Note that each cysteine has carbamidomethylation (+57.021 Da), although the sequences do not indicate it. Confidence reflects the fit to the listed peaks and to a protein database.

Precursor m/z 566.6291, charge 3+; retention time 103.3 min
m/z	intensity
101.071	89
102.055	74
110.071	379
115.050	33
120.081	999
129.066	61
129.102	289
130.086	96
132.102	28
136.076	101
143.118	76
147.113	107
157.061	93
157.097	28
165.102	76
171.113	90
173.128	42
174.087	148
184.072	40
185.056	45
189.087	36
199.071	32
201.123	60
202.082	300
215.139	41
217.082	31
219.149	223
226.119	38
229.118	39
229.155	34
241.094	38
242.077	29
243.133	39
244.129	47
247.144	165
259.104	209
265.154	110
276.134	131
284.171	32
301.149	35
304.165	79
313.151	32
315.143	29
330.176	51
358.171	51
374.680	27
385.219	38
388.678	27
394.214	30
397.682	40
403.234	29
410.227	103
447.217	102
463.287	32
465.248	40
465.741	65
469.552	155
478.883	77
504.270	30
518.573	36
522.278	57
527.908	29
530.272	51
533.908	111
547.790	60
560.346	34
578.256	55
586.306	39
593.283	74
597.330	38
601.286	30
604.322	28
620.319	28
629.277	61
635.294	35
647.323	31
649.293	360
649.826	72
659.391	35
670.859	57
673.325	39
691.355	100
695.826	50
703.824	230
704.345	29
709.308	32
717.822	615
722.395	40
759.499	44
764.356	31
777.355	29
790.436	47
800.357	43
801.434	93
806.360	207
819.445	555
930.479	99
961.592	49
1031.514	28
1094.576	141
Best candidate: NSGVFVFQPSLHTHK (prob. 99%)
Molecular formula: C78H116N22O21; Monoisotopic mass: 1696.8685 Da; Backbone bonds with an ion: 11 of 14; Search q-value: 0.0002; Protein: Glycogenin-2 (GYG2, O15488); Protein positions: 166-180; Protein's organism: Homo sapiens; Neutral mass: 1696.865 Da; Cleavage: one end was not made by the enzyme; Residues whose order the peaks leave open: N1-S2, F7-Q8, S10-L11
Explained peaks: Imm-Q (101.071), Imm-H (110.071), Imm-F (120.081), y1-18 (129.102), y1-17 (130.086), y1 (147.113), internal GV (157.097), internal SL-28 (173.128), a2 (174.087), b2-18 (184.072), b2-17 (185.056), internal SL (201.123), b2 (202.082), internal VF-28 (219.149), internal QP (226.119), b3-18 (241.094), b3-17 (242.077), internal SGV (244.129), internal VF (247.144), b3 (259.104), internal FQ (276.134), y2 (284.171), internal GVF (304.165), internal QPS (313.151), a4 (330.176), b4 (358.171), y3 (385.219), internal FVF (394.214), internal GVFV (403.234), y7^2 (410.227), y8-18^2 (465.248), y8-17^2 (465.741), y4-18 (504.270), y4 (522.278), y9^2 (547.790), y10^2 (597.330), y11^2 (670.859), y6 (722.395), y7-18 (801.434), y7 (819.445), y8-17 (930.479), y9 (1094.576)

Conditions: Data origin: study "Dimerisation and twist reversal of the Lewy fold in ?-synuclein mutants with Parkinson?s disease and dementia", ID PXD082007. Organism of origin: Homo sapiens. Sample conditions: material: brain; extract: sarkosyl-insoluble fraction; method: label-free LC-MS/MS, Q Exactive Plus. Digestion protease: trypsin. The experiment used HCD for fragmentation.